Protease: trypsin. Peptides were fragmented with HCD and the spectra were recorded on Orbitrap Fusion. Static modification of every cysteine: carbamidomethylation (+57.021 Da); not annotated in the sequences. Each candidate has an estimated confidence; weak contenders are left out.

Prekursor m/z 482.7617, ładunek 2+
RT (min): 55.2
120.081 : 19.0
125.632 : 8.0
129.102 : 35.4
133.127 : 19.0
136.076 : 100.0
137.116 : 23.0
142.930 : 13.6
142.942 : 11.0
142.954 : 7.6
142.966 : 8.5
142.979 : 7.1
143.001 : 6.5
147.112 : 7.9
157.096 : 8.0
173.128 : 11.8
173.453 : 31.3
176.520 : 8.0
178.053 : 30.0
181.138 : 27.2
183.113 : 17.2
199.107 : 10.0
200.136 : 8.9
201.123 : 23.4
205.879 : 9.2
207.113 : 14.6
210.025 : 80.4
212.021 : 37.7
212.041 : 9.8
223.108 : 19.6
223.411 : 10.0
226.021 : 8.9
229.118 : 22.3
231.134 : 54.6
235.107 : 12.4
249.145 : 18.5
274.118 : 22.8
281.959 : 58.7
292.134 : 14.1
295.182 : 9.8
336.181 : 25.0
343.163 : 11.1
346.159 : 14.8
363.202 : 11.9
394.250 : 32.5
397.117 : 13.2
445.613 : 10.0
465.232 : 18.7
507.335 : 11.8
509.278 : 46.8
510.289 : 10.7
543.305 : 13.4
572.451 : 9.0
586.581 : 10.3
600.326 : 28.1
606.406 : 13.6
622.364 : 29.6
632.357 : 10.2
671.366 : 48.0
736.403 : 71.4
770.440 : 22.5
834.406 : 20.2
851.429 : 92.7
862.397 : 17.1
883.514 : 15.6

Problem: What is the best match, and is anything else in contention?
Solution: IDNLDVNR[Label:13C(6)]
Confidence: 0.99

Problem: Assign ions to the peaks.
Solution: {"y1": 181.138, "y2": 295.182, "y3": 394.250, "y4": 509.278, "y5": 622.364, "y6": 736.403, "y7": 851.429, "b2": 229.118, "b3": 343.163, "y7-17": 834.406, "a2": 201.123}

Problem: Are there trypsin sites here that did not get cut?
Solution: No site was missed.

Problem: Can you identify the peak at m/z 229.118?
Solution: That peak, m/z 229.118, is b2: the first 2 residues (ID), charge 1+.

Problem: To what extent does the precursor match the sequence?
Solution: Using the theoretical m/z of 482.7613, one obtains an error of +0.8 ppm.